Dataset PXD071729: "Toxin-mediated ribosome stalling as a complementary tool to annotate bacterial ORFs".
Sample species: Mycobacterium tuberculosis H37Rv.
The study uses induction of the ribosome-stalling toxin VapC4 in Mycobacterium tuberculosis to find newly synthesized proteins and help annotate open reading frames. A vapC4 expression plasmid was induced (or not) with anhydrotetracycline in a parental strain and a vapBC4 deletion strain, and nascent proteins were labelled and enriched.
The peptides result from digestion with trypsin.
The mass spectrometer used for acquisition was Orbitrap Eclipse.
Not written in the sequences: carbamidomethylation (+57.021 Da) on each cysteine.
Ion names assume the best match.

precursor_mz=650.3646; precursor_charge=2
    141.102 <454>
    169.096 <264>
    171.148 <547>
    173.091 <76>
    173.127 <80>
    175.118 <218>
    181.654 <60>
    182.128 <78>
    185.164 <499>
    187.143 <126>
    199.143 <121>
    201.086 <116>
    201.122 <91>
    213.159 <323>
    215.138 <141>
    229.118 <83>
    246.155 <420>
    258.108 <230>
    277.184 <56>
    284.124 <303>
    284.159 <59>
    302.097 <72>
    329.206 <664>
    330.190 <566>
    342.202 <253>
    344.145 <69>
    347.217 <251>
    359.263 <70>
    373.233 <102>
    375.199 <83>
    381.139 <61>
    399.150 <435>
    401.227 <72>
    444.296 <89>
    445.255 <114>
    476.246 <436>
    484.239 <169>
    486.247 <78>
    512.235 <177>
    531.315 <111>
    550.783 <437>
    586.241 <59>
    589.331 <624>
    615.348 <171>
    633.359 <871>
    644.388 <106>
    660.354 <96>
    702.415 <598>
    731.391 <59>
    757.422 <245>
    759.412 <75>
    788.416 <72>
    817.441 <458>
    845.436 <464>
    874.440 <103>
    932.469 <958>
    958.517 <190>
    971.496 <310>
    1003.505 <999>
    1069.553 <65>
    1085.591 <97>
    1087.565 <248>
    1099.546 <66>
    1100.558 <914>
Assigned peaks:
359.263: y3 +VLK
531.315: y5 +GD
660.354: y6 +E
731.391: y7 +A
788.416: y8 +G
845.436: y9 +G
958.517: y10 +L
1087.565: y11 +E
213.159: b2 +IV
342.202: b3 +E
1069.553: y11-H2O
185.164: a2
Sequence: IVELGGAEGDVLK (confidence 90%)
Mods: none | Elemental formula: C57H98N14O20 | Calculated mass: 1298.7082 Da | Mass error: +5.0 ppm | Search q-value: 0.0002 | Organism: Mycobacterium tuberculosis
Probably mixed in: VVPADDLLTEAR (2+), giving y1 175.118, b2 199.143, y2 246.155, y3 375.199, y4 476.246, y5 589.331, y6 702.415, y7 817.441, y8 932.469, y9 1003.505, y10 1100.558